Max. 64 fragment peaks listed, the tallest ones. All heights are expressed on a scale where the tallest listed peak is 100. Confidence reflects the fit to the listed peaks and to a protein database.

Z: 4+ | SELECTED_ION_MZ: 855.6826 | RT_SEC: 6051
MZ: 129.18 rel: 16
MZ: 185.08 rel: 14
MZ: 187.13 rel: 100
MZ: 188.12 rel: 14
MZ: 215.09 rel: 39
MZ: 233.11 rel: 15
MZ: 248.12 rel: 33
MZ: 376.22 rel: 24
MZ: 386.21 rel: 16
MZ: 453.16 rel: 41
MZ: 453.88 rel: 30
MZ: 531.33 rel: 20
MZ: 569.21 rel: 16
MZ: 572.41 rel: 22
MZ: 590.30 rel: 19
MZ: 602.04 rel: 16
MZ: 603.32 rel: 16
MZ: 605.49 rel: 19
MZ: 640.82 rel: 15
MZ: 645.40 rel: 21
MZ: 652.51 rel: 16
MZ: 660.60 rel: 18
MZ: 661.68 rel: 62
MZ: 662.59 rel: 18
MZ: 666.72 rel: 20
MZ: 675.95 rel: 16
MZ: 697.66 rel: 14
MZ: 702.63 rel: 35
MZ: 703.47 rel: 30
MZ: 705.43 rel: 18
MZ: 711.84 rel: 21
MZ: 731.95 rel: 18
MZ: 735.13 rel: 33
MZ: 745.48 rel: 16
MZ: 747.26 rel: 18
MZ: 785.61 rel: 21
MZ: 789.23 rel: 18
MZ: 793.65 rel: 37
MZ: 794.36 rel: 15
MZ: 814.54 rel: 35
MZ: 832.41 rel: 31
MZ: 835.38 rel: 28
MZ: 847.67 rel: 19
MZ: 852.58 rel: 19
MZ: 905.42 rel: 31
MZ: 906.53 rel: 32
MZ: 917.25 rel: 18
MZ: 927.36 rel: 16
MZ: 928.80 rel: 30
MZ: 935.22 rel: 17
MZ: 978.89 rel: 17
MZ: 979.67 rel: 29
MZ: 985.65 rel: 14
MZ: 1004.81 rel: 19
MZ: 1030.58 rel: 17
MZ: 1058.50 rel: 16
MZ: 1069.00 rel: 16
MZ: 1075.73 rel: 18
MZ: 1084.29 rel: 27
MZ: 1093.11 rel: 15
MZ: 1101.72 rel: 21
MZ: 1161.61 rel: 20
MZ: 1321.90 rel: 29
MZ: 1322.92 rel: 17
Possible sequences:
  TIPYDTLIMAVGSTTNDFGTPGVAEHAIALDTK, 0.90
Mods: none
Formula: C151H239N37O51S
Theoretical neutral mass: 3418.6966 Da
Error: +1.4 ppm
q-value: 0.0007
Residues the ladder does not order: T1-I2, P3-D5, T6-I8, M9-V11, G12-T14, N16-G19, P21-D31, T32-K33
Fragment ions: a2+ at 187.13, y13++ at 661.68, b2+ at 215.09, y22+++ at 735.13, y2+ at 248.12, y18++ at 928.80, y13+ at 1321.90, y25+++ at 835.38, y14++ at 711.84, y22++ at 1101.72, b5+ at 590.30, y19++ at 978.89, y13+ isotope at 1322.92, b9-H2O+ at 1030.58

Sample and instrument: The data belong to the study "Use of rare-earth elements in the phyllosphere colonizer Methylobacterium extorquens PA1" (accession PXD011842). organism=Methylorubrum extorquens PA1. Digested with trypsin. Data were collected with HCD fragmentation on Orbitrap Fusion. MS2 resolution: low (0.5 m/z tolerance).